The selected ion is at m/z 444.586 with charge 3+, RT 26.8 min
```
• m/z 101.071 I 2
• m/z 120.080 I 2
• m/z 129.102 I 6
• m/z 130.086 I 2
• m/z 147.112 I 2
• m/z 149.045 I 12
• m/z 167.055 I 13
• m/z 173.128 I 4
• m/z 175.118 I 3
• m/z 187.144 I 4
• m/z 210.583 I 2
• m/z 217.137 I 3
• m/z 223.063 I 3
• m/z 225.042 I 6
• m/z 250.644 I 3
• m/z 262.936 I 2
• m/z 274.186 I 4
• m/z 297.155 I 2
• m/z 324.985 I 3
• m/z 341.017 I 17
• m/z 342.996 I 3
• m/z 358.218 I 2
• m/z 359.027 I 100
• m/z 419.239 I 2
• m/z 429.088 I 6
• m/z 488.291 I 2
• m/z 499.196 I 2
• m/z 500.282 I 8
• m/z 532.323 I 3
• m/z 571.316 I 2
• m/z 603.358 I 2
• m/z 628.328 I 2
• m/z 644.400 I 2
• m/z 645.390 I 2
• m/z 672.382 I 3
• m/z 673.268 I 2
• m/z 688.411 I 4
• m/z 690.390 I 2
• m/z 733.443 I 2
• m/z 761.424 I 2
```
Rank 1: RVYLASAAPEVR (90%)
Modifications: none
Bond coverage: 8 of 11
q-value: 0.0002
Neutral mass: 1330.736 Da
Peak identities:
```
• m/z 101.071 I 2 ?
• m/z 120.080 I 2 b2-NH3^2
• m/z 129.102 I 6 ?
• m/z 130.086 I 2 ?
• m/z 147.112 I 2 ?
• m/z 149.045 I 12 ?
• m/z 167.055 I 13 ?
• m/z 173.128 I 4 ?
• m/z 175.118 I 3 y1
• m/z 187.144 I 4 ?
• m/z 210.583 I 2 ?
• m/z 217.137 I 3 ?
• m/z 223.063 I 3 ?
• m/z 225.042 I 6 ?
• m/z 250.644 I 3 y4^2
• m/z 262.936 I 2 ?
• m/z 274.186 I 4 y2
• m/z 297.155 I 2 ?
• m/z 324.985 I 3 ?
• m/z 341.017 I 17 ?
• m/z 342.996 I 3 ?
• m/z 358.218 I 2 ?
• m/z 359.027 I 100 ?
• m/z 419.239 I 2 b3
• m/z 429.088 I 6 ?
• m/z 488.291 I 2 ?
• m/z 499.196 I 2 ?
• m/z 500.282 I 8 y4
• m/z 532.323 I 3 b4
• m/z 571.316 I 2 y5
• m/z 603.358 I 2 b5
• m/z 628.328 I 2 ?
• m/z 644.400 I 2 ?
• m/z 645.390 I 2 ?
• m/z 672.382 I 3 b6-H2O
• m/z 673.268 I 2 ?
• m/z 688.411 I 4 ?
• m/z 690.390 I 2 b6
• m/z 733.443 I 2 ?
• m/z 761.424 I 2 b7
```

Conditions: Digestion of the proteins employed trypsin. The mass spectrometer used for acquisition was Q Exactive HF.